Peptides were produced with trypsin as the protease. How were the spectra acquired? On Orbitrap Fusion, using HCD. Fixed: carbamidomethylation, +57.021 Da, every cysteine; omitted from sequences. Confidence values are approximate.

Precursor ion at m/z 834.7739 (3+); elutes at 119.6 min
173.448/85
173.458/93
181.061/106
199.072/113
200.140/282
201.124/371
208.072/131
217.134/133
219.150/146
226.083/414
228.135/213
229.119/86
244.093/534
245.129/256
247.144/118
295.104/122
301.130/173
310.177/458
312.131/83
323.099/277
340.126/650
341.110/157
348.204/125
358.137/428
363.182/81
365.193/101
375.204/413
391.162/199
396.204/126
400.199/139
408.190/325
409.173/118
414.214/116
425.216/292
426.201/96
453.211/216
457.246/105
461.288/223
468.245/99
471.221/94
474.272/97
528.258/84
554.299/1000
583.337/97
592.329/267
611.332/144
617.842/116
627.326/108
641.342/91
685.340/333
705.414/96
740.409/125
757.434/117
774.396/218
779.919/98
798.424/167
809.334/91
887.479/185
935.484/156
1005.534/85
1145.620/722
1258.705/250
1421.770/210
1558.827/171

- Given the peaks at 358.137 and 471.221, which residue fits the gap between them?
  Gap: 113.084 | Match: leucine or isoleucine (L/I) | Residue mass: 113.084

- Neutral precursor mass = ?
  The expression (m/z − 1.00728) × 3 evaluates to 2501.300 Da.

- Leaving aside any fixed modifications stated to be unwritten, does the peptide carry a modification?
  No modification to report.

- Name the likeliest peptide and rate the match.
  ENNIFVQVHYIPLHLMPFYK
How sure: very strong, 99%

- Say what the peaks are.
  y4 at 554.299, y9 at 1145.620, b3-H2O at 340.126, b2 at 244.093, y2 at 310.177, b3 at 358.137, b2-H2O at 226.083, internal-NIF at 375.204, y5 at 685.340, internal-PFY at 408.190, internal-NI-CO at 200.140, internal-PLHLM at 592.329, internal-PF at 245.129, y10 at 1258.705, internal-IPLH at 461.288, b4-H2O at 453.211, internal-NI at 228.135, y11 at 1421.770, internal-HY at 301.130, y12 at 1558.827, y6 at 798.424, b3-NH3 at 341.110, y7 at 935.484, internal-FV-CO at 219.150, internal-VHY at 400.199, internal-PF-CO at 217.134, internal-PLH at 348.204, internal-FV at 247.144, internal-HYI at 414.214, y3 at 457.246, internal-QVH at 365.193, y7++ at 468.245, y12++ at 779.919, internal-NIFV at 474.272, b4 at 471.221, internal-QVHY at 528.258

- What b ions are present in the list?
  b2, b3 and b4.